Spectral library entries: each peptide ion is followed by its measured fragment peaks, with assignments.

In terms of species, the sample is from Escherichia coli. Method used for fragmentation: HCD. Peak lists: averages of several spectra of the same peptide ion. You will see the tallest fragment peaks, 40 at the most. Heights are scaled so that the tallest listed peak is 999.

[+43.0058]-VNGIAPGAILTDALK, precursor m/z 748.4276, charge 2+
110.071 38
115.087 112 a(1)
129.102 30 y(1)-H2O
143.081 143 b(1)
143.118 43 int(GI-CO)
147.113 41 y(1)
171.113 54 int(GI)
172.072 148 int(NG)
214.118 47
226.118 67 int(APG)
257.124 235 b(2)
257.160 62
271.140 80
296.135 33 b(3)-H2O
311.207 53
314.146 999 b(3)
339.202 131 int(GIAP)
356.193 62 int(NGIA)
368.192 35
374.211 36
381.224 52
399.234 95 a(4)
410.246 29
427.229 227 b(4)
446.260 35 y(4)
452.287 47 int(PGAIL)
487.295 29
498.266 39 b(5)
499.797 107 y(10)^2
535.321 41 y(11)^2
547.308 80 y(5)
660.393 91 y(6)
668.360 63
739.398 75
773.476 47 y(7)
810.435 34
852.484 46
901.535 68 y(9)
998.587 616 y(10)
1069.624 367 y(11)
Match confidence: secure, 99%

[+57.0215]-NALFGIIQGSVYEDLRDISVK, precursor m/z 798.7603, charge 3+
169.098 96
172.074 226 b(1)
175.120 60
215.116 628 a(2)
219.152 111
226.085 113 b(2)-NH3
240.137 215
242.153 91 int(IQ)
243.111 999 b(2)
254.116 76
271.143 62
311.137 227
318.183 219 int(LFG)
325.226 59
333.220 96 y(3)
339.169 185 b(3)-NH3
353.222 182
356.195 200 b(3)
382.175 125
403.276 94
446.307 107 y(4)
452.289 76
473.251 71
586.334 85
699.427 88 y(6)-H2O
770.459 121
830.513 135 y(7)
861.460 88 y(15)^2
899.502 254
946.522 117 y(17)^2
998.571 218
1020.057 87 y(18)^2
1076.595 72 y(19)^2
1111.656 113
1182.696 88
1237.652 133 y(10)
1336.715 60 y(11)
1350.786 98
1480.776 226 y(13)
1608.830 85 y(14)
Match confidence: secure, 99%